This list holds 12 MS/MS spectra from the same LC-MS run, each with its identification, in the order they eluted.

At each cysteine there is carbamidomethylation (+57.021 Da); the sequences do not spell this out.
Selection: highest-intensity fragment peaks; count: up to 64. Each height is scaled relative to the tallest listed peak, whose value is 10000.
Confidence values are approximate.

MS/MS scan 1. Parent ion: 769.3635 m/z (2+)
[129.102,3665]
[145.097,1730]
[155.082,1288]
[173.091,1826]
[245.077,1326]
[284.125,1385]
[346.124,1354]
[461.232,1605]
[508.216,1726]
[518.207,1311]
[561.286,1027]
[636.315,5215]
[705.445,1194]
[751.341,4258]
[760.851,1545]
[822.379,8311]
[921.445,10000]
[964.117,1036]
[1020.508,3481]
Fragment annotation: y(4) 508.216; y(5) +K 636.315; y(6) +D 751.341; y(7) +A 822.379; y(8) +V 921.445; y(8)++ 461.232; y(9) +V 1020.508; y(10)++ +T 561.286; b(2) +AT 173.091; b(5) +EDT 518.207; y(1)-H2O 129.102; b(2)-H2O 155.082; b(3)-H2O 284.125; a(2) 145.097; precursor-NH3++ 760.851; internal ED 245.077; internal TED 346.124
Suggested sequence: ATEDTVVADKNCSK - very strong, 99%

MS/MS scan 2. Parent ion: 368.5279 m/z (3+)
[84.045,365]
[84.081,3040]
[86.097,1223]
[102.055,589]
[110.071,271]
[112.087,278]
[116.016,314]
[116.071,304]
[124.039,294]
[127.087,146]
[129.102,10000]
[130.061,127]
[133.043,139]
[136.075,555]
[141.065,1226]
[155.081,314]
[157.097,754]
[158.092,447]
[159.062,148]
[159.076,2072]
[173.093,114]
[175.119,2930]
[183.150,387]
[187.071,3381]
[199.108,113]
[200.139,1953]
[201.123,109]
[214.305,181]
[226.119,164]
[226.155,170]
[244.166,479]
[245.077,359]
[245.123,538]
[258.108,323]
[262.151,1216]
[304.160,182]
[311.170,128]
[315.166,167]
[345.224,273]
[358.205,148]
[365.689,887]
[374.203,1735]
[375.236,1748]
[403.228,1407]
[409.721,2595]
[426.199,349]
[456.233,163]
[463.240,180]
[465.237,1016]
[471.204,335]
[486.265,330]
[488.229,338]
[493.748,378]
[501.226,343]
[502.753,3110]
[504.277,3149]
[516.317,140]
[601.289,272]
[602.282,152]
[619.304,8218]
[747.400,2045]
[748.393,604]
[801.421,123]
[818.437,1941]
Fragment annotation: y(1) +R 175.119; y(2) +S 262.151; y(3) +L 375.236; y(4) +E 504.277; y(5) +D 619.304; y(6) +K 747.400; y(6)++ 374.203; y(7) +A 818.437; y(7)++ 409.721; y(9)++ +GE 502.753; b(2) +VG 157.097; b(9)++ 465.237; y(1)-NH3 158.092; y(2)-NH3 245.123; y(3)-NH3 358.205; y(4)-H2O 486.265; y(5)-H2O 601.289; y(5)-NH3 602.282; y(6)-NH3++ 365.689; y(9)-H2O++ 493.748; a(2) 129.102; internal GE-CO 159.076; internal GE 187.071; internal AK 200.139; internal LS 201.123; internal DE 245.077; internal GEA 258.108; internal AKD 315.166; imm(E-H2O) 84.045; imm(K-NH3) 84.081; imm(L/I) 86.097; imm(E) 102.055; imm(R-NH3) 112.087
Suggested sequence: VGEAKDELSR - very strong, 99%

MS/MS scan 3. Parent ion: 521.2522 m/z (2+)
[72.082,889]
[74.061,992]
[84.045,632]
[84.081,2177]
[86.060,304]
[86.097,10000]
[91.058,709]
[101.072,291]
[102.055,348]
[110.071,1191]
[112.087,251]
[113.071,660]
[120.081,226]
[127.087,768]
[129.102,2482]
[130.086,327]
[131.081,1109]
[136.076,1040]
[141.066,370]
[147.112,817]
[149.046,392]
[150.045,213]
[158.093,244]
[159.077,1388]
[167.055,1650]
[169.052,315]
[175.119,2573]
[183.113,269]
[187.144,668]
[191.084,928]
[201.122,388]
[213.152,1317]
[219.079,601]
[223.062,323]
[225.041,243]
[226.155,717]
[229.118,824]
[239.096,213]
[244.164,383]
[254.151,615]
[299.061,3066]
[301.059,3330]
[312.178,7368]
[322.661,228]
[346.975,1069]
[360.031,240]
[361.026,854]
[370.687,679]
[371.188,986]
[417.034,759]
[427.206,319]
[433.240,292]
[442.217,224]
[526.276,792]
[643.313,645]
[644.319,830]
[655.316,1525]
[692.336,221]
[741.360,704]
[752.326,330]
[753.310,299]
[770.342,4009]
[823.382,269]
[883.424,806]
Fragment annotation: y(1) +R 175.119; y(2) +H 312.178; y(3) +D 427.206; y(4) +V 526.276; y(5) +E 655.316; y(6) +D 770.342; y(7) +I 883.424; y(7)++ 442.217; b(2) +GT 159.077; y(1)-NH3 158.093; y(6)-H2O 752.326; y(6)-NH3 753.310; b(2)-H2O 141.066; b(3)-H2O 254.151; a(2) 131.081; a(3) 244.164; internal ID-CO 201.122; internal ID 229.118; imm(V) 72.082; imm(T) 74.061; imm(E-H2O) 84.045; imm(L/I) 86.097; imm(E) 102.055; imm(H) 110.071; imm(R-NH3) 112.087
Suggested sequence: GTIDEVDHR - very strong, 99%

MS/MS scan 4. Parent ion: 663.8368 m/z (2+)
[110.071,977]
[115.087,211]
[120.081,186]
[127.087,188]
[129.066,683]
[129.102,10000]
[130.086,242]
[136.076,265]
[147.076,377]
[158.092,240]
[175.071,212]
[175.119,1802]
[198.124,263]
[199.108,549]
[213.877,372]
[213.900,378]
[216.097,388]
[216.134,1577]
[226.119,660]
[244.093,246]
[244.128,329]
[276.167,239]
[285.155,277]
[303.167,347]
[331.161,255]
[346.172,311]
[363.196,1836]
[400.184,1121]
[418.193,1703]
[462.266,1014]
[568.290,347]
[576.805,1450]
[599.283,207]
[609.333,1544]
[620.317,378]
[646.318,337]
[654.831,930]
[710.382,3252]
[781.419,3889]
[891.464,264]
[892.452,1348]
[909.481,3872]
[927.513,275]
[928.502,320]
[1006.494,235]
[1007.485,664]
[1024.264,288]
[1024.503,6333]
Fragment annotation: y(1) +R 175.119; y(2) +T 276.167; y(3) +S 363.196; y(4) +V 462.266; y(5) +F 609.333; y(6) +T 710.382; y(7) +A 781.419; y(8) +Q 909.481; y(9) +D 1024.503; y(10)++ +K 576.805; y(11)++ +S 620.317; b(2) +SS 175.071; b(3) +K 303.167; b(4) +D 418.193; y(1)-NH3 158.092; y(3)-NH3 346.172; y(8)-H2O 891.464; y(8)-NH3 892.452; y(9)-H2O 1006.494; y(9)-NH3 1007.485; y(10)-NH3++ 568.290; b(3)-H2O 285.155; b(4)-H2O 400.184; b(6)-H2O 599.283; a(2) 147.076; precursor-H2O++ 654.831; internal SK-H2O 198.124; internal DQ-CO 216.097; internal SK 216.134; internal DQ 244.093; internal KD 244.128; internal SKD 331.161; imm(F) 120.081
Suggested sequence: SSKDQATFVSTR - very strong, 99%

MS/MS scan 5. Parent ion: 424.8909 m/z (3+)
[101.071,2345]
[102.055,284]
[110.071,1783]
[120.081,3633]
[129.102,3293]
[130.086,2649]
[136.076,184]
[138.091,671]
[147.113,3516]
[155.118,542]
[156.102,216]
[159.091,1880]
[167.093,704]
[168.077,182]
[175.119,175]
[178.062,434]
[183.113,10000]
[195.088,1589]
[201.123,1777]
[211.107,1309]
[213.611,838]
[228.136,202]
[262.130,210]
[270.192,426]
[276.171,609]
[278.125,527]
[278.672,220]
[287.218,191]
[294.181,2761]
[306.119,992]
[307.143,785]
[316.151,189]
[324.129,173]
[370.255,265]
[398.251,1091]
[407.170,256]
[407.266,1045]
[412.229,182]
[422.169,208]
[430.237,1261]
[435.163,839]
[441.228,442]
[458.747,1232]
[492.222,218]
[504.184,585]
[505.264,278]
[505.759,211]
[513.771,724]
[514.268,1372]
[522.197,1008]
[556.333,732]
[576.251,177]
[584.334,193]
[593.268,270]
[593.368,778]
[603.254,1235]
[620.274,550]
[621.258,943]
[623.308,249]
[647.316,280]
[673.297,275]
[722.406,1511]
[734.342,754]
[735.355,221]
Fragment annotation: y(1) +K 147.113; y(2) +F 294.181; y(3) +L 407.266; y(5) +SV 593.368; y(6) +E 722.406; y(7)++ +H 430.237; y(8)++ +G 458.747; y(1)-H2O 129.102; y(1)-NH3 130.086; y(2)-H2O 276.171; y(9)-H2O++ 513.771; y(9)-NH3++ 514.268; b(2)-H2O 211.107; a(1) 102.055; a(2) 201.123; internal GHE-H2O 306.119; internal ESV 316.151; internal GHE 324.129; imm(Q) 101.071; imm(H) 110.071; imm(F) 120.081
Suggested sequence: EVQGHESVLFK - very strong, 99%

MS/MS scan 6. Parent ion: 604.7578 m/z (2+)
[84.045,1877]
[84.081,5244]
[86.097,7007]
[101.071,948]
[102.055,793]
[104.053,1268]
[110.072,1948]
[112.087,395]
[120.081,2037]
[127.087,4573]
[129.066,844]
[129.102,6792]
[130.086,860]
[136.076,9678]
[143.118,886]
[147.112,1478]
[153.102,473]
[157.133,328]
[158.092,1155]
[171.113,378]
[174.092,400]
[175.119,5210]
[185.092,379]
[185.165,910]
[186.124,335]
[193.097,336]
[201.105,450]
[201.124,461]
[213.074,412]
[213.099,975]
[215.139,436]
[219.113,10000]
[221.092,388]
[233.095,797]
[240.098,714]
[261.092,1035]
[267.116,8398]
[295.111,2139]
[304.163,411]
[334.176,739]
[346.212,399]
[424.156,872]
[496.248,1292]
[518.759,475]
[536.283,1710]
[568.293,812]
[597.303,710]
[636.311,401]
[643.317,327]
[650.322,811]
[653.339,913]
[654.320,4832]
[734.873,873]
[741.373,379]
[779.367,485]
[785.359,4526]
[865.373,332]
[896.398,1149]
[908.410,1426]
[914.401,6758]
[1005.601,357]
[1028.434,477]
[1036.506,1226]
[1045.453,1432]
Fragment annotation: y(1) +R 175.119; y(4) +YAS 496.248; y(5) +T 597.303; y(6) +G 654.320; y(7) +M 785.359; y(8) +E 914.401; y(9) +M 1045.453; b(2) +YM 295.111; b(3) +E 424.156; y(1)-NH3 158.092; y(6)-H2O 636.311; y(8)-H2O 896.398; a(2) 267.116; internal ME-CO 233.095; internal ME 261.092; imm(E-H2O) 84.045; imm(E) 102.055; imm(M) 104.053; imm(R-NH3) 112.087; imm(Y) 136.076
Suggested sequence: YMEMGTYASR - very strong, 99%

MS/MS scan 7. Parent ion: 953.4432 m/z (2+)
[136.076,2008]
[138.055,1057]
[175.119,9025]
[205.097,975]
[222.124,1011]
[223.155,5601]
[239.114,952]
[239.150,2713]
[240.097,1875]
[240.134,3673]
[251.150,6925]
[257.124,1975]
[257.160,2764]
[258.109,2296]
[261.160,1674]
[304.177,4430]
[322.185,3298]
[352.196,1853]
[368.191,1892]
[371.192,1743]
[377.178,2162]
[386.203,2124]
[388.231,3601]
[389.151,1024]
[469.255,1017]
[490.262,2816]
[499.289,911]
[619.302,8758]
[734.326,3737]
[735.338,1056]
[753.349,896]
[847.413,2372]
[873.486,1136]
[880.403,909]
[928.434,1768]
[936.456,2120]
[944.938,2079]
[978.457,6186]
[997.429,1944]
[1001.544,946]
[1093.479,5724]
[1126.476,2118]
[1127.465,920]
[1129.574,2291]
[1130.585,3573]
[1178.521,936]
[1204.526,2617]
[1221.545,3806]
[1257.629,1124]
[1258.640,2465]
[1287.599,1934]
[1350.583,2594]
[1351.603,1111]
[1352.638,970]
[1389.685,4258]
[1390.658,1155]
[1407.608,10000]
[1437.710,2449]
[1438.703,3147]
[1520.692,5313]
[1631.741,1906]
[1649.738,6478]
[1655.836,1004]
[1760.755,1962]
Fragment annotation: y(1) +R 175.119; y(3) +SD 377.178; y(4) +L 490.262; y(5) +E 619.302; y(6) +D 734.326; y(7) +I 847.413; y(8) +M 978.457; y(9) +D 1093.479; y(10) +Q 1221.545; y(11) +E 1350.583; y(12) +G 1407.608; y(13) +L 1520.692; y(14) +E 1649.738; b(2) +KQ 257.160; b(3) +E 386.203; b(4) +L 499.289; b(8) 928.434; b(11) +MID 1287.599; y(10)-NH3 1204.526; y(14)-H2O 1631.741; y(15)-NH3 1760.755; y(15)-H2O++ 880.403; b(2)-H2O 239.150; b(2)-NH3 240.134; b(3)-H2O 368.191; precursor-NH3++ 944.938; internal QE-H2O 240.097; internal QE 258.109; internal QEL 371.192
Suggested sequence: KQELGEQDMIDELSDR - very strong, 99%

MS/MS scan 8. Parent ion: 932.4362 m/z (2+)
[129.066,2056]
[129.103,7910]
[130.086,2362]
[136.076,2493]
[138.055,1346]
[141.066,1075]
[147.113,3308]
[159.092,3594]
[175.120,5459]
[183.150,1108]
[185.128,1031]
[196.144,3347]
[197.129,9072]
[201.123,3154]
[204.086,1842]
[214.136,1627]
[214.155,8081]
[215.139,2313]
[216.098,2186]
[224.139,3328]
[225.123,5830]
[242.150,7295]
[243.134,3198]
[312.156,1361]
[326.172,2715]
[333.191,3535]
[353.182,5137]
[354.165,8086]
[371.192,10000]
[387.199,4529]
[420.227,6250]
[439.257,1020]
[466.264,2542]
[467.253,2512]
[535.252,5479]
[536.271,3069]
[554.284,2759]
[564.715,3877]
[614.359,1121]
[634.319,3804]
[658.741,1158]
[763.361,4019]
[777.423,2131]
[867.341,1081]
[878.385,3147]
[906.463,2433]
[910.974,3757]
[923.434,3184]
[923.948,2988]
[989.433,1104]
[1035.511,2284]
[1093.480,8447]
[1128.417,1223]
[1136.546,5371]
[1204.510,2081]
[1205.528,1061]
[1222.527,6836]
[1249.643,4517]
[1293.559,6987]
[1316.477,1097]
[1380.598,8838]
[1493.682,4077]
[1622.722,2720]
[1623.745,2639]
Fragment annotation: y(1) +K 147.113; y(2) +W 333.191; y(3) +S 420.227; y(4) +D 535.252; y(5) +V 634.319; y(6) +E 763.361; y(7) +D 878.385; y(9) +SQ 1093.480; y(10) +E 1222.527; y(11) +A 1293.559; y(12) +S 1380.598; y(13) +L 1493.682; y(14) +E 1622.722; b(2) +QL 242.150; b(3) +E 371.192; y(1)-H2O 129.103; y(1)-NH3 130.086; y(8)-NH3 989.433; y(10)-H2O 1204.510; b(2)-H2O 224.139; b(2)-NH3 225.123; b(3)-H2O 353.182; b(3)-NH3 354.165; b(4)-H2O 466.264; b(4)-NH3 467.253; b(5)-NH3 554.284; a(2) 214.155; precursor-H2O++ 923.434; internal LS 201.123; internal LE-CO 215.139; internal SQ 216.098; internal LE 243.134; imm(W) 159.092
Suggested sequence: QLELSAESQDEVDSWK - very strong, 99%

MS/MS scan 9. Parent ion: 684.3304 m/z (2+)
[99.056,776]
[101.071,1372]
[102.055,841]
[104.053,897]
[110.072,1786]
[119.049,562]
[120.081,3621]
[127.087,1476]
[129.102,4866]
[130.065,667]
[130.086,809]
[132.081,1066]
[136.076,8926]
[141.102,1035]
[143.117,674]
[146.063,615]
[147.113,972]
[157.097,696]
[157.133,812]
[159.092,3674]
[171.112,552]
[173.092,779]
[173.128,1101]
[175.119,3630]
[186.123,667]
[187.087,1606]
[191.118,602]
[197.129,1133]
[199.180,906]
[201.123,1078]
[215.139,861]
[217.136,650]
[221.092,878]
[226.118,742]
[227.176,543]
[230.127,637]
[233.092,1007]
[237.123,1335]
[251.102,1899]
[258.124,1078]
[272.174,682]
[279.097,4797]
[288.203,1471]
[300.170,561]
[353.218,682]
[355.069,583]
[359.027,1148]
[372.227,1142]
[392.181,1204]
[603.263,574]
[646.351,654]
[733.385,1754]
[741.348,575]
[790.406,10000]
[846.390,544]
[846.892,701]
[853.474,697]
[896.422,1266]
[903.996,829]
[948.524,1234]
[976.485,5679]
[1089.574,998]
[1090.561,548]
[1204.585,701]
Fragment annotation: y(1) +R 175.119; y(2) +I 288.203; y(5) +TQE 646.351; y(6) +S 733.385; y(7) +G 790.406; y(8) +W 976.485; y(9) +L 1089.574; y(10) +D 1204.585; b(2) +YD 279.097; b(3) +L 392.181; a(2) 251.102; internal LW-CO 272.174; internal LW 300.170; imm(Q) 101.071; imm(E) 102.055; imm(Y) 136.076; imm(W) 159.092
Suggested sequence: YDLWGSTQEIR - very strong, 99%

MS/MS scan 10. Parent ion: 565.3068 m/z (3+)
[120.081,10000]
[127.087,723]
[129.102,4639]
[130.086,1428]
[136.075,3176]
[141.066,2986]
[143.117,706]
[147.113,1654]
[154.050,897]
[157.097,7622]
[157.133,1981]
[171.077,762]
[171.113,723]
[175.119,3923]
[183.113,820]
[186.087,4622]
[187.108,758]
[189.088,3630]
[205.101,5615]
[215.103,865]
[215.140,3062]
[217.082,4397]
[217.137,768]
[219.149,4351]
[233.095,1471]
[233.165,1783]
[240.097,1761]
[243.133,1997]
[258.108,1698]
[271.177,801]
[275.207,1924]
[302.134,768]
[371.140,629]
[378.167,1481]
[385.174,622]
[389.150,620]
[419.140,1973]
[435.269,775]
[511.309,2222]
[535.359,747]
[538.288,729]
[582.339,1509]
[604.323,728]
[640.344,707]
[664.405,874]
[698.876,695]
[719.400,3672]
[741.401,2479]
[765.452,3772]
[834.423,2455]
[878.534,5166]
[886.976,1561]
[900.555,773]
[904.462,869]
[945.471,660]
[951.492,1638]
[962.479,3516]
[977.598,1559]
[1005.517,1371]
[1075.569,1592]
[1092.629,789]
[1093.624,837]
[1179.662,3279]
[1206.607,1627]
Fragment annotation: y(1) +K 147.113; y(2) +K 275.207; y(4) +FL 535.359; y(5) +E 664.405; y(6) +T 765.452; y(7) +L 878.534; y(8) +V 977.598; y(9) +D 1092.629; y(10) +S 1179.662; b(3) +GGA 186.087; y(1)-H2O 129.102; y(1)-NH3 130.086; internal SDV 302.134; internal TEF 378.167; internal SESD 419.140; imm(F) 120.081; y(9) iso1 1093.624
Suggested sequence: GGALSESDVLTEFLKK - very strong, 99%

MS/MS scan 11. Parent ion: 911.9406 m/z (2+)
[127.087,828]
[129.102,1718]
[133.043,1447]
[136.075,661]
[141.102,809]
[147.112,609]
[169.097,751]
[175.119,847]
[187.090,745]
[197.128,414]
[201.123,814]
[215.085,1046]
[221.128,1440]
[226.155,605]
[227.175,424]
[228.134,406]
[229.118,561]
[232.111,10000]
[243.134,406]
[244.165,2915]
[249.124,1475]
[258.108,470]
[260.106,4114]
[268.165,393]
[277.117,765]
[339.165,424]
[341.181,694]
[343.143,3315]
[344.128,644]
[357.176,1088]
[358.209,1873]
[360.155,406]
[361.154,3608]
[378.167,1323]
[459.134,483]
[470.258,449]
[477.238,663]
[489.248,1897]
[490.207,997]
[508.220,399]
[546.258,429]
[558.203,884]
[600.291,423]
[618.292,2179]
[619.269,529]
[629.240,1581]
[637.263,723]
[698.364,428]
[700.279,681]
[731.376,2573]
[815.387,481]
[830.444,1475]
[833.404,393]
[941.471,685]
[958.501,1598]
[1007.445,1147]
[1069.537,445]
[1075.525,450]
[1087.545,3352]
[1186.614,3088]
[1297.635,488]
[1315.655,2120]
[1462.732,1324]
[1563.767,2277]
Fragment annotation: y(1) +K 147.112; y(2) +P 244.165; y(3) +N 358.209; y(4) +M 489.248; y(5) +E 618.292; y(6) +I 731.376; y(7) +V 830.444; y(8) +Q 958.501; y(9) +E 1087.545; y(10) +V 1186.614; y(11) +E 1315.655; y(12) +F 1462.732; y(13) +T 1563.767; b(2) +CV 260.106; b(3) +T 361.154; b(4) +F 508.220; b(5) +E 637.263; y(1)-H2O 129.102; y(2)-H2O 226.155; y(3)-NH3 341.181; y(8)-NH3 941.471; y(9)-H2O 1069.537; y(11)-H2O 1297.635; b(3)-H2O 343.143; b(4)-H2O 490.207; a(1) 133.043; a(2) 232.111; internal VT 201.123; internal TF-CO 221.128; internal QV 228.134; internal EV 229.118; internal IE 243.134; internal TF 249.124; internal EQ 258.108; internal FE 277.117; internal VEQ-H2O 339.165; internal VEQ 357.176; internal TFE-H2O 360.155; internal TFE 378.167; internal EQVI 470.258; internal VTFE 477.238
Suggested sequence: CVTFEVEQVIEMNPK - very strong, 99%

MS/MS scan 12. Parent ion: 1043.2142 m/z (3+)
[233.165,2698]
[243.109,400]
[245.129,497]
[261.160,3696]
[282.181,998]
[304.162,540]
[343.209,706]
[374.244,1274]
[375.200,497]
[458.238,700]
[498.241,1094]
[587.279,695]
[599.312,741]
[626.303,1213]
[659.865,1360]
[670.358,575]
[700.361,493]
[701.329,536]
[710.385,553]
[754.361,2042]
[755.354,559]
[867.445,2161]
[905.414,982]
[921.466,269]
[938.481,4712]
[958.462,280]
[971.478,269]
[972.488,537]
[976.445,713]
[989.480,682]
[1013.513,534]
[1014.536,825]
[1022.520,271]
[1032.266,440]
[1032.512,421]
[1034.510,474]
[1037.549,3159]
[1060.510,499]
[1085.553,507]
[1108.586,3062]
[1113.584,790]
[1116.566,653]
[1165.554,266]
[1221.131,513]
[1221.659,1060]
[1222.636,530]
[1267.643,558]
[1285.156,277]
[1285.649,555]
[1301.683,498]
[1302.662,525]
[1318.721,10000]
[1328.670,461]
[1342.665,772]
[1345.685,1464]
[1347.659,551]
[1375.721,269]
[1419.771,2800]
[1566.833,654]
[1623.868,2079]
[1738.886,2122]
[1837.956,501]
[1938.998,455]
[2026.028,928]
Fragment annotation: y(2) +ER 304.162; y(4) +GH 498.241; y(5) +Q 626.303; y(6) +Q 754.361; y(7) +L 867.445; y(8) +A 938.481; y(9) +V 1037.549; y(10) +A 1108.586; y(11) +L 1221.659; y(12) +P 1318.721; y(12)++ 659.865; y(13) +T 1419.771; y(13)++ 710.385; y(14) +F 1566.833; y(15) +G 1623.868; y(16) +D 1738.886; y(17) +V 1837.956; y(18) +T 1938.998; y(19) +S 2026.028; y(19)++ 1013.513; y(21)++ +SL 1113.584; y(23)++ +SQ 1221.131; y(25)++ +GA 1285.156; b(2) +FL 261.160; b(3) +L 374.244; y(8)-NH3 921.466; y(12)-NH3 1301.683; b(6)-NH3 599.312; b(7)-NH3 670.358; b(10)-NH3 972.488; b(11)-NH3 1085.553; a(2) 233.165; internal ANG 243.109; internal PLA 282.181; y(25)++ iso1 1285.649
Suggested sequence: FLLANGASQSLSTVDGFTPLAVALQQGHER - very strong, 99%

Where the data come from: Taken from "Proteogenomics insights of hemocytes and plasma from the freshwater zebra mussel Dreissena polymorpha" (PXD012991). The sample analysed here came from Dreissena polymorpha. Proteins were cut into peptides with trypsin. Acquisition instrument: Q Exactive.